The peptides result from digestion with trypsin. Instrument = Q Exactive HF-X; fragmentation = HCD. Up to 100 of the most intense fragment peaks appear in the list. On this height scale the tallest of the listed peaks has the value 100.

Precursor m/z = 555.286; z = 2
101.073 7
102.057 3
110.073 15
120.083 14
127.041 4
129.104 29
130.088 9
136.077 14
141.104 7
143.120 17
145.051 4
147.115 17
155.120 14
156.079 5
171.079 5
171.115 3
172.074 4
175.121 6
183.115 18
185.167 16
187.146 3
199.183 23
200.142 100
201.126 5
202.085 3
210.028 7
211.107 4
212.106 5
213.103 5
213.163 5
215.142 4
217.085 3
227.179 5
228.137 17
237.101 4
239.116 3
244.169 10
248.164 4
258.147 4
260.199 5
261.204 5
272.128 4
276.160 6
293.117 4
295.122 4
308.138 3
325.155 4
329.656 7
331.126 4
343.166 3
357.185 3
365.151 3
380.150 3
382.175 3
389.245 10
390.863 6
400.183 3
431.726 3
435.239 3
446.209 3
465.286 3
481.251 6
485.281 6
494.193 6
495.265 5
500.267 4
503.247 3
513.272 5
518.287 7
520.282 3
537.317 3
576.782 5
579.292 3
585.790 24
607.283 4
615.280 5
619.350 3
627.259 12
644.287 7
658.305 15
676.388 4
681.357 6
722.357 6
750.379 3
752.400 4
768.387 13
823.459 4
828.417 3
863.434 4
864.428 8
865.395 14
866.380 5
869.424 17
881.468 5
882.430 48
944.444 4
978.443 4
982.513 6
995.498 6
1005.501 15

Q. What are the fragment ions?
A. 147.12 (y1 +K), 276.16 (y2 +E), 389.25 (y3 +L), 518.29 (y4 +E), 681.36 (y5 +Y), 768.39 (y6 +S), 882.43 (y7 +N), 228.14 (b2 +NI), 129.10 (y1-18), 130.09 (y1-17), 258.15 (y2-18), 750.38 (y6-18), 864.43 (y7-18), 865.40 (y7-17), 211.11 (b2-17), 325.16 (b3-17), 200.14 (a2), 365.15 (int. NSY), 380.15 (int. SYE), 494.19 (int. NSYE), 102.06 (imm E), 136.08 (imm Y)

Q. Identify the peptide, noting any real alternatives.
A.
1. NINSYELEK (0.99)
Probable co-eluting peptide: KLFGTEPYR (2+, m/z 555.81): 175.12 (y1), 435.24 (y3), 722.36 (y6), 869.42 (y7), 982.51 (y8)